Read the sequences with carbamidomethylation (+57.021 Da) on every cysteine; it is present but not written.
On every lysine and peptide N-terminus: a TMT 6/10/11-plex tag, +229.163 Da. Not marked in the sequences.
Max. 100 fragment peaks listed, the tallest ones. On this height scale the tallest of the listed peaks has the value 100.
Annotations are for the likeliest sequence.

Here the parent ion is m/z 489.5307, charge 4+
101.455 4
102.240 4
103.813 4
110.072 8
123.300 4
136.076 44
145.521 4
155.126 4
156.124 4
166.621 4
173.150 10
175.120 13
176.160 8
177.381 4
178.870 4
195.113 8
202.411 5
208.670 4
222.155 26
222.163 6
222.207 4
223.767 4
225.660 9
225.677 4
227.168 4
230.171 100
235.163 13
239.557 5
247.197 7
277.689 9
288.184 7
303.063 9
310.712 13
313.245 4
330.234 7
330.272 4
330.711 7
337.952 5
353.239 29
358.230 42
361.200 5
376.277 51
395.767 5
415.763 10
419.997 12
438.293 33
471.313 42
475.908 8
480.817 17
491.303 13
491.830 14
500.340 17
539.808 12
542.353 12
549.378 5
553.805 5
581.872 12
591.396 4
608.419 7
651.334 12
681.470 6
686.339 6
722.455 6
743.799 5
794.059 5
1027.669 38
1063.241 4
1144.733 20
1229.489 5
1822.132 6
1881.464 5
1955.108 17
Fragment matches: 136.08 Imm-Y, 230.17 intact tag, 330.23 a1+, 358.23 b1+, 376.28 y1+, 471.31 b2+, 491.30 y2+, 542.35 b3+, 651.33 y3+, 1027.67 b5+, 1955.11 parent+
Ranked matches:
#1 QLAQKYNCDK	99%
PTMs: only the fixed ones | Backbone bonds with an ion: 7 of 9 | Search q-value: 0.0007 | Protein match: Ubiquitin-ribosomal protein eL40 fusion protein (UBA52, P62987) | Measured neutral mass: 1954.094 Da | Order taken from the database: Q4-K5, Y6-N7

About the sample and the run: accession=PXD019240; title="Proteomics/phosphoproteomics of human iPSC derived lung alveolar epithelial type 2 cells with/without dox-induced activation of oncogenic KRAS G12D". organism=Homo sapiens. Sample details: strain: iPSC line with NKX2-1 GFP and SFTPC tdTomato reporters; material: iPSC-derived alveolar epithelial type 2 cells; genotype: doxycycline-inducible KRAS G12D in AAVS1; extract: whole proteome; tmt mix: doxycycline vs vehicle. Enzyme: trypsin. Spectra from Q Exactive HF-X. Note that fragments of known charge are reported as if singly charged.